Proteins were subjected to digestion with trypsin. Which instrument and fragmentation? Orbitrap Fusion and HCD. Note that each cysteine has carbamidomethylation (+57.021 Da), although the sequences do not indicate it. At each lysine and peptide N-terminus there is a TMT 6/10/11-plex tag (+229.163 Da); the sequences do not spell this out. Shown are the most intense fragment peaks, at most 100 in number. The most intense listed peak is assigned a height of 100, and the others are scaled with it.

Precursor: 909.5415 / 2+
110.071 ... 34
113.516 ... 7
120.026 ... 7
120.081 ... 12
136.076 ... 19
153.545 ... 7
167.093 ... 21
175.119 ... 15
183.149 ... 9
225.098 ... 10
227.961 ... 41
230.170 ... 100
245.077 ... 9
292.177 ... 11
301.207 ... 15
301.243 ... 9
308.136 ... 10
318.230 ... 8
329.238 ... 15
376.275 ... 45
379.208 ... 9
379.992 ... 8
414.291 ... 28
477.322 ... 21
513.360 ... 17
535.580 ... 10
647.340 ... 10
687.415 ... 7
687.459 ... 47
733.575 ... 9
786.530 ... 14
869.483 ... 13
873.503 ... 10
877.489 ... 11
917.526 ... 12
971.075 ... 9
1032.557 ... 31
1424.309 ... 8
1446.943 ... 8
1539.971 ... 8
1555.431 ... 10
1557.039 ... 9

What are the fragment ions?
y1 (376.275) | y2 (477.322) | y4 (687.459) | y5 (786.530) | b1 (301.207) | b2 (414.291) | b3 (513.360) | b6 (917.526) | b7 (1032.557) | Imm-F (120.081) | whole tag (230.170)

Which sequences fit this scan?
AIVQFEDVPITK (0.99)

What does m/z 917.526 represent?
The ion observed at m/z 917.526 is b6. It represents the first 6 residues (AIVQFE), charge 1+.

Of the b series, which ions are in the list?
b1, b2, b3, b6 and b7.

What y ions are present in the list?
y1, y2, y4 and y5.

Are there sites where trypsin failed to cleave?
Missed cleavages: none.